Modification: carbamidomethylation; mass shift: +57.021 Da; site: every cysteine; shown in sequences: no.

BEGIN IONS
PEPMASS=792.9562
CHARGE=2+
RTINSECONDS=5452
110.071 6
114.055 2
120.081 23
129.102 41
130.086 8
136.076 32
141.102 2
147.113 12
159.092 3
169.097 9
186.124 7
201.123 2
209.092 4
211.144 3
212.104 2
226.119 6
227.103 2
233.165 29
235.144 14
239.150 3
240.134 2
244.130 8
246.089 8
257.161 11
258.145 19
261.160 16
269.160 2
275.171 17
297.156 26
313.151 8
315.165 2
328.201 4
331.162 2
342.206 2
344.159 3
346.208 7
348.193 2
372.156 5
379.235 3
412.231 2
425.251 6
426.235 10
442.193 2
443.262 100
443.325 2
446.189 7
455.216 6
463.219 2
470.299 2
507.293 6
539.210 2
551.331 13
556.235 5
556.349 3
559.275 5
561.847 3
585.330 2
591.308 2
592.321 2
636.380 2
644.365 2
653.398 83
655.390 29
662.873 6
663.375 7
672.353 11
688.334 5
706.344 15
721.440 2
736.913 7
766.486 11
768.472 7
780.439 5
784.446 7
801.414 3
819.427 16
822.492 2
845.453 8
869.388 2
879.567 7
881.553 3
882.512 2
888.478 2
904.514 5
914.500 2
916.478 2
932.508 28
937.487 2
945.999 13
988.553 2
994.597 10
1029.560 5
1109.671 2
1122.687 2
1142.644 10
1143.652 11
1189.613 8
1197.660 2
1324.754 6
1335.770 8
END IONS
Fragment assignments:
ion	m/z
y1 +K	147.113
y2 +Q	275.171
y3 +A	346.208
y4 +P	443.262
y5 +L	556.349
y6 +P	653.398
y7 +I	766.486
y8 +L	879.567
y9 +D	994.597
y10 +K	1122.687
y10 2+	561.847
y12 +SD	1324.754
y12 2+	662.873
b2 +LF	261.160
b3 +S	348.193
b4 +D	463.219
b5 +K	591.308
b6 +D	706.344
b7 +L	819.427
b8 +I	932.508
b9 +P	1029.560
b10 +L	1142.644
y1-H2O	129.102
y1-NH3	130.086
y2-H2O	257.161
y2-NH3	258.145
y3-H2O	328.201
y4-H2O	425.251
y4-NH3	426.235
y6-NH3	636.380
b6-H2O	688.334
b7-H2O	801.414
b8-H2O	914.500
a2	233.165
a8	904.514
precursor-NH3 2+	784.446
PA-CO internal	141.102
PA internal	169.097
IP internal	211.144
DK internal	244.130
PAQ internal	297.156
SDK-H2O internal	313.151
SDK internal	331.162
PLPA internal	379.235
SDKD internal	446.189
KDLI internal	470.299
PLPAQ internal	507.293
imm F	120.081
y12 2+ M+1	663.375
b10 M+1	1143.652
Best hit: LFSDKDLIPLPAQK, 0.99
Modified residues: none
Matched intensity: 70%
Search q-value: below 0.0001
Order taken from the database: L1-F2

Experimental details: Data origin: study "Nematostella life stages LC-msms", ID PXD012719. Origin (species): Nematostella vectensis. Enzymatic digestion was performed using trypsin. Data were collected with HCD fragmentation on Q Exactive.